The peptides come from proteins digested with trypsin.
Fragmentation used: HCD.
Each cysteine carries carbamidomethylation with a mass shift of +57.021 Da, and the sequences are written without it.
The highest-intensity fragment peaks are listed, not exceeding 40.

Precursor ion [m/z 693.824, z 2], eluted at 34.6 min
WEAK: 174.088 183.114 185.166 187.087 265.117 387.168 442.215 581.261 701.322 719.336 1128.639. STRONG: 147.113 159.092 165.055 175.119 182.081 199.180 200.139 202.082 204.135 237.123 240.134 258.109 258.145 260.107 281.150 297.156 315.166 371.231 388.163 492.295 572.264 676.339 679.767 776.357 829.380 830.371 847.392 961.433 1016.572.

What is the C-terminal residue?
Y (tyrosine).

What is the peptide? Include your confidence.
NSLQEFGAMQVY (firm)

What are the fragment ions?
* 182.08 = y1
* 260.11 = internal-GAM
* 830.37 = b8-NH3
* 847.39 = b8
* 281.15 = y2
* 315.17 = b3
* 202.08 = b2
* 572.26 = b5
* 776.36 = b7
* 388.16 = internal-GAMQ
* 829.38 = b8-H2O
* 297.16 = b3-H2O
* 174.09 = a2
* 719.34 = b6
* 701.32 = b6-H2O